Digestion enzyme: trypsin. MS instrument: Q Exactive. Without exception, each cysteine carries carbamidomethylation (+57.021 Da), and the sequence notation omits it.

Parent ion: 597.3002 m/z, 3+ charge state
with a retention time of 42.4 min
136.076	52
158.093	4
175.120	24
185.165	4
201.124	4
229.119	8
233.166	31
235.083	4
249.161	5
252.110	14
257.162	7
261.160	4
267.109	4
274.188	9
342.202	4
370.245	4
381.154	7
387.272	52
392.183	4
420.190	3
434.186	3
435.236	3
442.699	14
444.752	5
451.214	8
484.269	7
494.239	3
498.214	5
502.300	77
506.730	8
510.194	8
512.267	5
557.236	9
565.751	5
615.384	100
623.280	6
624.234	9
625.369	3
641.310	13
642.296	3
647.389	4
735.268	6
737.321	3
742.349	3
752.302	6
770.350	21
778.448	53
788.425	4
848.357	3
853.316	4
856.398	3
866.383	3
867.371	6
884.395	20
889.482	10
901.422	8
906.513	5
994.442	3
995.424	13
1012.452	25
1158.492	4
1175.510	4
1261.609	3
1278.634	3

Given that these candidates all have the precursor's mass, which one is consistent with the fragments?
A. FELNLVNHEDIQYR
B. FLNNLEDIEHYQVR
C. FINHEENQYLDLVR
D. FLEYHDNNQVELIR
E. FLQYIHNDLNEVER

FINHEENQYLDLVR, labeled C.

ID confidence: confident
Annotation: {"Imm-Y": 136.076, "y1-NH3": 158.093, "y1": 175.120, "int(LD-CO)": 201.124, "int(LD)": 229.119, "a2": 233.166, "int(NH)": 252.110, "y2-NH3": 257.162, "b2": 261.160, "int(HE)": 267.109, "y2": 274.188, "int(LDL)": 342.202, "y3-NH3": 370.245, "int(NHE)": 381.154, "y3": 387.272, "int(YLD)": 392.183, "b7-NH3²⁺": 434.186, "b7²⁺": 442.699, "y7-H2O²⁺": 444.752, "a4": 484.269, "int(INHE)": 494.239, "b8-NH3²⁺": 498.214, "y4": 502.300, "b8²⁺": 506.730, "int(NHEE)": 510.194, "b4": 512.267, "y5": 615.384, "b5": 641.310, "b6": 770.350, "y6": 778.448, "a7": 856.398, "b7-H2O": 866.383, "b7-NH3": 867.371, "b7": 884.395, "y7-NH3": 889.482, "y7": 906.513, "b8-H2O": 994.442, "b8-NH3": 995.424, "b8": 1012.452, "b9-NH3": 1158.492, "b9": 1175.510, "y10-NH3": 1261.609, "y10": 1278.634}